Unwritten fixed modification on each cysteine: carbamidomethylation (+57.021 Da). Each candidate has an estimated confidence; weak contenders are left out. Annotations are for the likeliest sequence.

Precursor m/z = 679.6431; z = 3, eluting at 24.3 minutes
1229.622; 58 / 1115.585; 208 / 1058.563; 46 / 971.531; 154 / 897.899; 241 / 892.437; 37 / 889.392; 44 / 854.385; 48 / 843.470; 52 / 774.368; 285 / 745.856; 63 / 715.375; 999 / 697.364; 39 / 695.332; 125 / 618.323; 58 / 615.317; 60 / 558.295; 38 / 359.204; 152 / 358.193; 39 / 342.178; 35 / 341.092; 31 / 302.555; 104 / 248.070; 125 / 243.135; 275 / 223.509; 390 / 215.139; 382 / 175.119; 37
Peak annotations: 175.119 (y1 +R) | 359.204 (y3 +PS) | 618.323 (y6 +GTT) | 715.375 (y7 +P) | 358.193 (y7(2+)) | 843.470 (y8 +K) | 971.531 (y10 +GA) | 1058.563 (y11 +S) | 1115.585 (y12 +G) | 558.295 (y12(2+)) | 1229.622 (y13 +N) | 615.317 (y13(2+)) | 695.332 (y14(2+) +C) | 745.856 (y15(2+) +T) | 774.368 (y16(2+) +G) | 854.385 (y17(2+) +C) | 897.899 (y18(2+) +S) | 243.135 (b2 +LE) | 342.178 (y3-NH3) | 697.364 (y7-H2O) | 889.392 (y18-NH3(2+)) | 215.139 (a2) | 248.070 (internal SC)
Assignment: LESCGTCNGSGAKPGTTPSR
Conf.: firm, 99%
Modified residues: only the fixed ones | Formula: C79H133N27O32S2 | Theoretical neutral mass: 2035.9051 Da | Precursor error: +1.1 ppm | Intensity explained: 86% | Source protein: Chaperone protein dnaJ (KK1_029010, A0A151S382) | Taxon: Cajanus cajan | Precursor neutral mass: 2035.907 Da | Residues the ladder does not order: L1-E2, G11-A12, G15-T17, P18-S19

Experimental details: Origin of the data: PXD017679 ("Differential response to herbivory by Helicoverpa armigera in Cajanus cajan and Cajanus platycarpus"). Sampled organism(s): Cajanus cajan. Sample details: material: leaf. The protease used was trypsin. Data acquired on Q Exactive HF.